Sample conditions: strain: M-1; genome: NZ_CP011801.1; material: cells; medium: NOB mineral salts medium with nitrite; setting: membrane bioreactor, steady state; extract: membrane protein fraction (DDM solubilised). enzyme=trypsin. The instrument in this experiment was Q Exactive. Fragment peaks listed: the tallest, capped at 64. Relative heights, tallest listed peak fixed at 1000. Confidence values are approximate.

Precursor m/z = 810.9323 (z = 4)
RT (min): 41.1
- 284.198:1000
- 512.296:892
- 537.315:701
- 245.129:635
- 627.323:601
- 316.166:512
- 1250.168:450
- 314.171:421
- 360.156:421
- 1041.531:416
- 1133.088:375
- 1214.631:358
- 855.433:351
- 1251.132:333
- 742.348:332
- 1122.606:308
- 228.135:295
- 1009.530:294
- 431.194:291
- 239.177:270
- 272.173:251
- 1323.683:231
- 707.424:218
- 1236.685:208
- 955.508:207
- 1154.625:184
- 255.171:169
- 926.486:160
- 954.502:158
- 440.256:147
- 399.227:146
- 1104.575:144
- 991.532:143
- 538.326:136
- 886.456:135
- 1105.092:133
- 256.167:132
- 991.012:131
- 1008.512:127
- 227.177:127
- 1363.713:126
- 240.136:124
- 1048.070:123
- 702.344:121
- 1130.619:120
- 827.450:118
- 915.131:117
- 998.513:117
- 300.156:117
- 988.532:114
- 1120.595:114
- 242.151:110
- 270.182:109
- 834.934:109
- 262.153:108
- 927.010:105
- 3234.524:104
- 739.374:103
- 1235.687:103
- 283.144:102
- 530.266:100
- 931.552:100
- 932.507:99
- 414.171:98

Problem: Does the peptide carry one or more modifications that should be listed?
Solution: No, none to report.

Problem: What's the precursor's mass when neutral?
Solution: That works out to 3239.700 Da: (m/z − 1.00728) × 4.

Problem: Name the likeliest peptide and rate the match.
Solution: LAVVDPFAYGNLEALRDELISVIDDHLSR
Probability: 99%

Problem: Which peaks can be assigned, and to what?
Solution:
262.153 → y2
512.296 → y4
627.323 → y5
742.348 → y6
855.433 → y7
954.502 → y8
1041.531 → y9
1154.625 → y10
926.486 → y16++
991.012 → y17++
1104.575 → y19++
1133.088 → y20++
1214.631 → y21++
1323.683 → y23++
915.131 → y24+++
284.198 → b3
1250.168 → b23++
245.129 → y2-NH3
1363.713 → y24-NH3++
227.177 → int. LI
228.135 → int. NL
270.182 → int. AVV
314.171 → int. VVD
316.166 → int. PFA
360.156 → int. DPF
431.194 → int. DPFA

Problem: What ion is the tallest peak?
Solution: mz=284.198; ion=b3; description=the first 3 residues (LAV), charge 1+

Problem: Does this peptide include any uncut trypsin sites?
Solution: The enzyme failed to cut after R16, giving a count of 1.